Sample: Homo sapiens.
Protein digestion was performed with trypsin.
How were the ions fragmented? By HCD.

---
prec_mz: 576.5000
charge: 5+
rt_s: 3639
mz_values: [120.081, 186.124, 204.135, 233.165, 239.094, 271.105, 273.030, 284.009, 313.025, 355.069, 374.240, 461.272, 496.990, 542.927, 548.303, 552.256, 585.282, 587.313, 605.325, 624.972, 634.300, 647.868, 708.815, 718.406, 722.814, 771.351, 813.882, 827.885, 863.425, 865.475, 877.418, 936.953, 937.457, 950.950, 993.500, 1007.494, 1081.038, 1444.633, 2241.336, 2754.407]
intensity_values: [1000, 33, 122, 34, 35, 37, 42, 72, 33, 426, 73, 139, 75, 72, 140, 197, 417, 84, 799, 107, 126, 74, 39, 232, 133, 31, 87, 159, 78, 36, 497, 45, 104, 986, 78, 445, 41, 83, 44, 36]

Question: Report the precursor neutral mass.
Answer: Mass (neutral) 2877.464 Da, computed as (m/z − 1.00728) × 5.

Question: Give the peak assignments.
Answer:
- immonium F, 120.081
- b15++, 950.950
- y7+, 605.325
- b14++, 877.418
- b16++, 1007.494
- b14+++, 585.282
- y8+, 718.406
- b13+++, 552.256
- b13++, 827.885
- y6+, 548.303
- y5+, 461.272
- b11++, 722.814
- b15+++, 634.300
- y2+, 204.135
- y7-H2O+, 587.313
- b11+, 1444.633
- y4+, 374.240
- b17++, 1081.038
- y9+, 865.475
- y2-H2O+, 186.124
- b12++, 771.351

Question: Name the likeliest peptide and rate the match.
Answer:
#1 RKENGWYDEEHPLVFLFLGSSGIGK, probability 0.90

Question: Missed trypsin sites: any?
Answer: 2 missed, following R1 and K2.

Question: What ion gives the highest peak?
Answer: m/z 120.081 corresponds to immonium F, i.e. the immonium ion of phenylalanine.

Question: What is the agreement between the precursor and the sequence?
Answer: From the calculated m/z, 576.4963, an error of +6.5 ppm follows.

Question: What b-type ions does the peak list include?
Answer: b11, b12, b13, b14, b15, b16 and b17.